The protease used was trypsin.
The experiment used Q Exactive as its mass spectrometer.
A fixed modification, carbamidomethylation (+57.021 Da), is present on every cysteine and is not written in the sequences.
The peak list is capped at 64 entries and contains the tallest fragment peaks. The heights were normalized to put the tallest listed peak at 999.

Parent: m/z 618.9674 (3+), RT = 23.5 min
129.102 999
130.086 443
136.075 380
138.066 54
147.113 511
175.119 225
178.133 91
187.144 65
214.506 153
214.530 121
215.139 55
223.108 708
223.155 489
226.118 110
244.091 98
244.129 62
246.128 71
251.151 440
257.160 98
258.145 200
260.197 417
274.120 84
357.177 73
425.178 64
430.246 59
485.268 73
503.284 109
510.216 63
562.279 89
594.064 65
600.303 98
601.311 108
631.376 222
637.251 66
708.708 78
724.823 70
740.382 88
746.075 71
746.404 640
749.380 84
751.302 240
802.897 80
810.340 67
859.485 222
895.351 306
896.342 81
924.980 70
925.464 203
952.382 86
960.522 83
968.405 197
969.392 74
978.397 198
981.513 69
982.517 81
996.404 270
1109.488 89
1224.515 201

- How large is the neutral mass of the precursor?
  Neutral mass = 3 × (m/z − 1.00728) = 1853.880 Da.

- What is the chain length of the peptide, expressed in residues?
  A total of 16 residues.

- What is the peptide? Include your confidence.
  * SYDRDNSGTIDKNELK	0.99

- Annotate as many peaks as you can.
  m/z 129.102: y1-H2O
m/z 130.086: y1-NH3
m/z 136.075: immonium Y
m/z 147.113: y1
m/z 187.144: int TI-CO
m/z 215.139: int TI
m/z 223.108: a2
m/z 244.091: int NE
m/z 244.129: int DK
m/z 260.197: y2
m/z 357.177: int NEL
m/z 430.246: y7++
m/z 485.268: y4-H2O
m/z 503.284: y4
m/z 601.311: y11-NH3++
m/z 631.376: y5
m/z 637.251: b5
m/z 724.823: b13-H2O++
m/z 746.404: y6
m/z 751.302: b6
m/z 802.897: y14++
m/z 859.485: y7
m/z 895.351: b8
m/z 960.522: y8
m/z 968.405: a9
m/z 978.397: b9-H2O
m/z 996.404: b9
m/z 1109.488: b10
m/z 1224.515: b11